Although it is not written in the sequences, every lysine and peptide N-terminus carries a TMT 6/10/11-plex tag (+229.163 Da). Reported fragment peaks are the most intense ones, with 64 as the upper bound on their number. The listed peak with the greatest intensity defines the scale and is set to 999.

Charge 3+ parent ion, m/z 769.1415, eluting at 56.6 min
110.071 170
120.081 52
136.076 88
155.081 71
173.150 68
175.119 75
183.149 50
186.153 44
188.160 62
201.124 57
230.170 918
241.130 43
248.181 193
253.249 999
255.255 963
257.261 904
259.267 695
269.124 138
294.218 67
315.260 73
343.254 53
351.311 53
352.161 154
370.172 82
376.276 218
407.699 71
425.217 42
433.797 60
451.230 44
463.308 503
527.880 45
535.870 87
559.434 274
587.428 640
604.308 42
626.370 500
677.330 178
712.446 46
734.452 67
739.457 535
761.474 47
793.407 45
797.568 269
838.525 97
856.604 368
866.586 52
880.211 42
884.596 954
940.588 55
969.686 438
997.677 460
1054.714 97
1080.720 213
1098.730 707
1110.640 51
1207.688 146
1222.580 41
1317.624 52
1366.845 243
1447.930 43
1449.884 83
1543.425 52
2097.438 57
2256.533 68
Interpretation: KPLSITPGNTVLYSK
Conf.: 0.99
Formula: C98[13C]12H184N21[15N]3O28
Theoretical neutral mass: 2304.4026 Da
Precursor mass error: +0.1 ppm
Intensity explained: 59%
Species: Pisum sativum
Precursor neutral mass: 2304.403 Da
Order not shown by the fragments: P2-L3, G8-N9
Peak identities:
imm Y	136.076
PG internal	155.081
LS internal	201.124
intact tag	230.170
PGN internal	269.124
b1++	294.218
TPGN internal	370.172
y1	376.276
b4-H2O++	433.797
y2	463.308
a1	559.434
b1	587.428
y3	626.370
b10++	734.452
y4	739.457
b3	797.568
y5	838.525
a4	856.604
b4-H2O	866.586
b4	884.596
a5	969.686
b5	997.677
b6-H2O	1080.720
b6	1098.730
y8	1110.640
y9	1207.688
b9	1366.845
b10-H2O	1449.884

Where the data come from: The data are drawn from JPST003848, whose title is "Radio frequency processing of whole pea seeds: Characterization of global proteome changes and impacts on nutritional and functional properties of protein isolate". This one is from Lathyrus oleraceus subsp. oleraceus. Yellow pea seeds were treated with radio frequency processing and the protein isolate was analysed by TMT-labelled global proteomics. Runs are fractions of two TMT plexes; the mixed conditions are labelled within each run. The sample: material: seed protein isolate. The peptides come from proteins digested with trypsin. Instrument used: Q Exactive.